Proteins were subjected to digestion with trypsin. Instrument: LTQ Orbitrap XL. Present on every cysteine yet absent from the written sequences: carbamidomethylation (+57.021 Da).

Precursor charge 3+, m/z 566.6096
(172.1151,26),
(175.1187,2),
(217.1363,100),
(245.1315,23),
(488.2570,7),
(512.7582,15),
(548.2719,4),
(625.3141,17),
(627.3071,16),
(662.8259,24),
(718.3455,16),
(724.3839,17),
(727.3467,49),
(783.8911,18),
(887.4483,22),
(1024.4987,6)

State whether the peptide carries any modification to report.
Nope.

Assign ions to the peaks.
* 175.1187 = y1
* 217.1363 = a2
* 245.1315 = b2
* 488.2570 = y4
* 512.7582 = y8^2
* 548.2719 = y9^2
* 625.3141 = y5
* 627.3071 = y11^2
* 662.8259 = y12^2
* 718.3455 = y13-H2O^2
* 724.3839 = y6
* 727.3467 = y13^2
* 783.8911 = y14^2
* 887.4483 = y7
* 1024.4987 = y8

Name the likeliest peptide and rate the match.
MLEASAAHYVHNAQR
ID confidence: 99%
Next best: none

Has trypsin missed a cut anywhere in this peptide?
None.

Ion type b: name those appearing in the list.
b2.

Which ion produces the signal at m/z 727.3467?
At m/z 727.3467: y13^2, corresponding to the last 13 residues (EASAAHYVHNAQR), charge 2+.

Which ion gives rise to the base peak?
At m/z 217.1363 the ion is a2, which denotes the first 2 residues (ML), charge 1+, minus CO.